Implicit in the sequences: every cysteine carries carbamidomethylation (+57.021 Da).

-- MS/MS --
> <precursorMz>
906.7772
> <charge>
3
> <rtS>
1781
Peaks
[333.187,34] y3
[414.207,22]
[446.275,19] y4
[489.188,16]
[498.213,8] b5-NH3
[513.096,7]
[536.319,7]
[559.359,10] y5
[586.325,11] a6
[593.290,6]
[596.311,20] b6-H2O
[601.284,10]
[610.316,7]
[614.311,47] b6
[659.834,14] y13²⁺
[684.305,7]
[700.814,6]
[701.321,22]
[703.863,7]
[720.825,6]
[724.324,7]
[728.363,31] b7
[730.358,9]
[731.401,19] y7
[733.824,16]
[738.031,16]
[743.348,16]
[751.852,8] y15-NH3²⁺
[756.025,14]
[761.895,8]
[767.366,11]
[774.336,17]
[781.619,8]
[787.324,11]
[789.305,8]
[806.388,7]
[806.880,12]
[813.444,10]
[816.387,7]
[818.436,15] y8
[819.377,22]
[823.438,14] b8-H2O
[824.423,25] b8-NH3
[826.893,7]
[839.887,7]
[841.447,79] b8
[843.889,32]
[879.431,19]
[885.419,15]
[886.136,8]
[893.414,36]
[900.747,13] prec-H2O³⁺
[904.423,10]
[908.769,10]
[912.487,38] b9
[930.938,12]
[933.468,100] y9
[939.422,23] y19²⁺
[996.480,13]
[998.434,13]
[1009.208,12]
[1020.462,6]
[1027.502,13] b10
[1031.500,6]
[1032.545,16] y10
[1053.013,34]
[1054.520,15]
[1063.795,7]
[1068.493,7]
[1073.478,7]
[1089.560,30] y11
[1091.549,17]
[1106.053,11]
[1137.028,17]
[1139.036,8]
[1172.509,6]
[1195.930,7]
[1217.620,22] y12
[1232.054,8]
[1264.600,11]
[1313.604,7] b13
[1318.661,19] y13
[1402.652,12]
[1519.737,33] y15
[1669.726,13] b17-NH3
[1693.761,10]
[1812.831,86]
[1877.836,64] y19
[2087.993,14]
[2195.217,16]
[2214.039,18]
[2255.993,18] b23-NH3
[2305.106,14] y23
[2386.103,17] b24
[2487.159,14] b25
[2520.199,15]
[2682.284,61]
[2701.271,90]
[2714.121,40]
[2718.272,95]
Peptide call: QADVTVNIADGDNSTQGVDSN(deam)GIITGR
Probability: 0.95
Mods: deamidation on N21
Molecular formula: C109H180N34O47
Monoisotopic mass: 2717.2740 Da
Explained intensity: 41%
Cleavages seen: 19 of 26
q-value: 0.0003
Neutral mass: 2717.310 Da
Order not shown by the fragments: Q1-V4, T5-V6, G11-D12, N21-G22, G26-R27

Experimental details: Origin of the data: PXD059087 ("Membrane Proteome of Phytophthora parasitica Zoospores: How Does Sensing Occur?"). Sample: Phytophthora nicotianae. Conditions of this sample: material: zoospore flagella membrane fraction; time: zoospore stage; medium: V8 liquid medium, then 2% water agar for 7 days, zoospores released in water; extract: membrane-enriched (Mem-PER), SDS-PAGE gel band in-gel tryptic digest. Proteins were cut into peptides with trypsin. Tandem mass spectra were obtained on timsTOF Pro.